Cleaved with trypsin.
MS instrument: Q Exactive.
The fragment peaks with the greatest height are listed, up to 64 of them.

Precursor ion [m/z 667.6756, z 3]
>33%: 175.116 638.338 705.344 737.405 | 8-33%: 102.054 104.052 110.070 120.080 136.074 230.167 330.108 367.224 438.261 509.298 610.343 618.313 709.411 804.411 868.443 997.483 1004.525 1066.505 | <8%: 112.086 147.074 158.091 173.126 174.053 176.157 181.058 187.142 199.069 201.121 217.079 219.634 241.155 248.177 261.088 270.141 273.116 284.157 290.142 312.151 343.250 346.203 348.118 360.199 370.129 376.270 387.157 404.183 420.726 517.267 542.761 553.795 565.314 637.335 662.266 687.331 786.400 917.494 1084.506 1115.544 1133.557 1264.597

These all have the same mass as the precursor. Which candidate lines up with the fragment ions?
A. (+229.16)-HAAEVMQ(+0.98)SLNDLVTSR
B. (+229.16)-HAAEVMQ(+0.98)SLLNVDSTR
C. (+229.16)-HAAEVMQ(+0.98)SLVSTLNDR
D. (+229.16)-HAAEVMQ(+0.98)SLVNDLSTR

Selected: C, (+229.16)-HAAEVMQ(+0.98)SLVSTLNDR. Count the b and y ions that match: 15 for A, 15 for B, 20 for C and 16 for D.

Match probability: 0.99
Annotated peaks: b5 (737.405), b4 (638.338), y6 (705.344), y1 (175.116), y7 (804.411), imm(M) (104.052), b8-H2O (1066.505), whole tag (230.167), b6 (868.443), b3 (509.298), a5 (709.411), imm(H) (110.070), imm(E) (102.054), MQ(+0.98)S-H2O internal (330.108), b7 (997.483), b2 (438.261), y9 (1004.525), a4 (610.343), y5 (618.313), b1 (367.224), y4 (517.267), y3-NH3 (387.157), b8(2+) (542.761), MQ(+0.98) internal (261.088), MQ(+0.98)S internal (348.118), y3 (404.183), SL-CO internal (173.126), y8 (917.494), b8 (1084.506), y10 (1133.557), SL internal (201.121), Q(+0.98)S-H2O internal (199.069), b2(2+) (219.634), y6-H2O (687.331), y1-NH3 (158.091), imm(R-NH3) (112.086), Q(+0.98)S internal (217.079), y7-H2O (786.400), y2-NH3 (273.116), y2 (290.142), b5-H2O(2+) (360.199), y11 (1264.597)